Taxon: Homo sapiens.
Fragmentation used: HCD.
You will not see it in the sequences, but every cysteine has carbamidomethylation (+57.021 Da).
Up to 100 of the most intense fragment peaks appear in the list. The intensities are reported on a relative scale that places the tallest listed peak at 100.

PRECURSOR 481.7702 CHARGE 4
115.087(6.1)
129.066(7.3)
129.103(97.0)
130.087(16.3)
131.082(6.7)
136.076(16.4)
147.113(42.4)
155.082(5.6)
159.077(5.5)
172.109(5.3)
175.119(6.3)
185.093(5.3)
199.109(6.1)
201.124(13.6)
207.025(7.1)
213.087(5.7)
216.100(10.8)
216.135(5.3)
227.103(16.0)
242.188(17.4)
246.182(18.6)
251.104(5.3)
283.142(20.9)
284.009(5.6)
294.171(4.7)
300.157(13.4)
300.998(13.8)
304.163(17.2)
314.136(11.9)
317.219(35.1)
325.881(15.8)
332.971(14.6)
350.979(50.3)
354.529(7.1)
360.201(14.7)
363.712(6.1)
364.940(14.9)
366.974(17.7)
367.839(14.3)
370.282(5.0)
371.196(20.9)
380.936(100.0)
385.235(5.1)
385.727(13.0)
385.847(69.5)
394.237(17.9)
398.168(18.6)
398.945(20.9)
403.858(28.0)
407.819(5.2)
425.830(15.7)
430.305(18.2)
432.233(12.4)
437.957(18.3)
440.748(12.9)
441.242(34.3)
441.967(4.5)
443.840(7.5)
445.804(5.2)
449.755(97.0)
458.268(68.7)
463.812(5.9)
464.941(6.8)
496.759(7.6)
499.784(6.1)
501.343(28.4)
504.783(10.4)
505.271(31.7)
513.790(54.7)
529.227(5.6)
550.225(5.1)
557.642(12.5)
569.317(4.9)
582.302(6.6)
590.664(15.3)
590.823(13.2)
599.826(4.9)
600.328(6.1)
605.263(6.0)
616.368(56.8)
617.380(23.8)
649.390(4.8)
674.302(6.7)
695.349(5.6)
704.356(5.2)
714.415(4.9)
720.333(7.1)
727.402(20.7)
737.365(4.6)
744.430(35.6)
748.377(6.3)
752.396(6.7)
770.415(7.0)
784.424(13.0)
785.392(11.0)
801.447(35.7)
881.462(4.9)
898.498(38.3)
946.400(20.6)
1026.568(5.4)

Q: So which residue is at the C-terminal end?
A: K, that is, lysine.

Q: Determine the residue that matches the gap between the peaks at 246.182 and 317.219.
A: gap=71.037; residue=alanine (A); residue mass=71.037

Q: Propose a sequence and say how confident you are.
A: KLKPESSQQPGQDALAVK
Match probability: 0.99

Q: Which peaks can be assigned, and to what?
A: y1-H2O (129.103) | y1-NH3 (130.087) | y1 (147.113) | b2 (242.188) | y2 (246.182) | int. QPG (283.142) | int. DAL (300.157) | int. PES (314.136) | y3 (317.219) | y7-H2O^2+ (363.712) | b3 (370.282) | int. DALA (371.196) | b7^2+ (385.727) | int. PGQD (398.168) | y4 (430.305) | b8-H2O^2+ (440.748) | b8-NH3^2+ (441.242) | b8^2+ (449.755) | y5 (501.343) | b9-H2O^2+ (504.783) | b9-NH3^2+ (505.271) | b9^2+ (513.790) | int. PESSQ (529.227) | b11-NH3^2+ (582.302) | b11^2+ (590.823) | y6 (616.368) | y7-NH3 (727.402) | y7 (744.430) | y8-NH3 (784.424) | y8 (801.447) | b8 (898.498) | b9 (1026.568)